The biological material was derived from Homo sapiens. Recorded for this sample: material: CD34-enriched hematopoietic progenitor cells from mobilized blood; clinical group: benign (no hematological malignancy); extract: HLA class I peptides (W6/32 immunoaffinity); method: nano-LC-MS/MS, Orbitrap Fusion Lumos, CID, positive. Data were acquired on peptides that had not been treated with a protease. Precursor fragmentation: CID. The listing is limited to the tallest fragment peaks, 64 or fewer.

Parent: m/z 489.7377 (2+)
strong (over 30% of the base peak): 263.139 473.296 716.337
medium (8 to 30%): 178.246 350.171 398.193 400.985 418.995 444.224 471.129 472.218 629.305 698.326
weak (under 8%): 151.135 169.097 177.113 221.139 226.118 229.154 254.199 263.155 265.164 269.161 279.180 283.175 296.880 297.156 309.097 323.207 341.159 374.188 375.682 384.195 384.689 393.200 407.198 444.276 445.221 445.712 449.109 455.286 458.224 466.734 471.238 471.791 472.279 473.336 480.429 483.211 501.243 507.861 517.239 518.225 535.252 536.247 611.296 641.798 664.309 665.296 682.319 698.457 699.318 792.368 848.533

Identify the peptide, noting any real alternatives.
APGAFGQSPF - 99%

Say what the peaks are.
mz,ion
263.14,y2+ +PF
350.17,y3+ +S
535.25,y5+ +GQ
682.32,y6+ +F
169.10,b2+ +AP
226.12,b3+ +G
297.16,b4+ +A
444.22,b5+ +F
501.24,b6+ +G
629.31,b7+ +Q
716.34,b8+ +S
517.24,y5-H2O+
518.23,y5-NH3+
664.31,y6-H2O+
665.30,y6-NH3+
792.37,y8-H2O+
611.30,b7-H2O+
698.33,b8-H2O+
269.16,a4+

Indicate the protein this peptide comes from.
Far upstream element-binding protein 3 (FUBP3, Q96I24), residues 432 to 441.

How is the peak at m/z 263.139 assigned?
m/z 263.139 is identified as y2+, representing the last 2 residues (PF), charge 1+.

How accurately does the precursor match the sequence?
We calculate m/z 489.7376, so the error is +0.2 ppm.

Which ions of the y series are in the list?
y2, y3, y5 and y6.